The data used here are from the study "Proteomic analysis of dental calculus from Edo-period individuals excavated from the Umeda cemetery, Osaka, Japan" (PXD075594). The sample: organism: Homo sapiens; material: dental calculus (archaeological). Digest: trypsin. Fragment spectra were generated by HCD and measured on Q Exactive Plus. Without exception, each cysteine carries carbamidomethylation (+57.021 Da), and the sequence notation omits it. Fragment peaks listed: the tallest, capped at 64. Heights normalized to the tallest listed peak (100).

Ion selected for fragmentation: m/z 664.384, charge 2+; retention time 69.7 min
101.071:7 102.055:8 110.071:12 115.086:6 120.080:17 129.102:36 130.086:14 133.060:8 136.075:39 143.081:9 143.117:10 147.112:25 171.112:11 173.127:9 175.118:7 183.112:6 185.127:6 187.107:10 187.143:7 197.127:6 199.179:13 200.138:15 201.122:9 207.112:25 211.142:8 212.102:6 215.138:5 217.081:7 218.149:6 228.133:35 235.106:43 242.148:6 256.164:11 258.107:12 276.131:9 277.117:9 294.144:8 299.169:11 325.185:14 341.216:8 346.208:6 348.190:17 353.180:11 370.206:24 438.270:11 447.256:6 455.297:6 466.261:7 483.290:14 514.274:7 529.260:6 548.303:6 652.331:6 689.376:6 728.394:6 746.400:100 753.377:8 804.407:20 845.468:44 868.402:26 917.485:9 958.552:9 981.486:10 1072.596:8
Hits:
- AALNIVPTTTGAAK (prob. 0.99)
PTMs: none; Elemental formula: C58H102N16O19; Calculated monoisotopic mass: 1326.7507 Da; Matched intensity: 46%; Backbone bonds with an ion: 10 of 13; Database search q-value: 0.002; Precursor neutral mass: 1326.753 Da; Residues the ladder does not order: P7-T8, G11-A12
Ions assigned: a2 115.086; y1-H2O 129.102; y1-NH3 130.086; b2 143.081; y1 147.112; y2-H2O 200.138; y2-NH3 201.122; y2 218.149; b3 256.164; int. ALN 299.169; int. LNI 341.216; y4 346.208; b4-NH3 353.180; b4 370.206; y5 447.256; a5 455.297; b5-NH3 466.261; b5 483.290; int. PTTTGA 529.260; y6 548.303; y8-H2O 728.394; y8 746.400; y9 845.468; y10 958.552; y11 1072.596